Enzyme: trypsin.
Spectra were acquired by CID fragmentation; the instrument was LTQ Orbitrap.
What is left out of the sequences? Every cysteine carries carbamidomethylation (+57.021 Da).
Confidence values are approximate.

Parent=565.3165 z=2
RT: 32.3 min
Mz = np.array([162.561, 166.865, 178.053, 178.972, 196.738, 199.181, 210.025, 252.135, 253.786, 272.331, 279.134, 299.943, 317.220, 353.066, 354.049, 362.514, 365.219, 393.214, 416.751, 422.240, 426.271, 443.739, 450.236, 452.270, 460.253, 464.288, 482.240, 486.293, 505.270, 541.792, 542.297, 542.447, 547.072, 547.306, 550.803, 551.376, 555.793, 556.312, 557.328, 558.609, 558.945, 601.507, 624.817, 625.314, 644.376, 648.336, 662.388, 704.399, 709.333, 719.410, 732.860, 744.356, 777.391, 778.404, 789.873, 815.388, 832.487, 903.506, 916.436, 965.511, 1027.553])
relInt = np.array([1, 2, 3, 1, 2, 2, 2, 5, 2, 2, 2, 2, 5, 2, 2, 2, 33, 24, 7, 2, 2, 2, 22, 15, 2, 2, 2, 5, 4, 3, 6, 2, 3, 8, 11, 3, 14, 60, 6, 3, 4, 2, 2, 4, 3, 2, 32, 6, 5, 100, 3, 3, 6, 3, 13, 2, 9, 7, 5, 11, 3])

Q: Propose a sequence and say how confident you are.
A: EPALGPTFGIK
Certainty: confident
Lower-ranked matches: nothing close

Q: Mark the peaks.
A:
* 317.22 = y3
* 393.21 = b4-18
* 416.75 = y8^2
* 450.24 = b5-18
* 452.27 = y9^2
* 464.29 = y4
* 556.31 = prec-18^2
* 644.38 = y6-18
* 648.34 = b7-18
* 662.39 = y6
* 719.41 = y7
* 832.49 = y8
* 965.51 = b10-18

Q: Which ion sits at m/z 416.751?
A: The peak at m/z 416.751 belongs to y8^2, i.e. the last 8 residues (LGPTFGIK), charge 2+.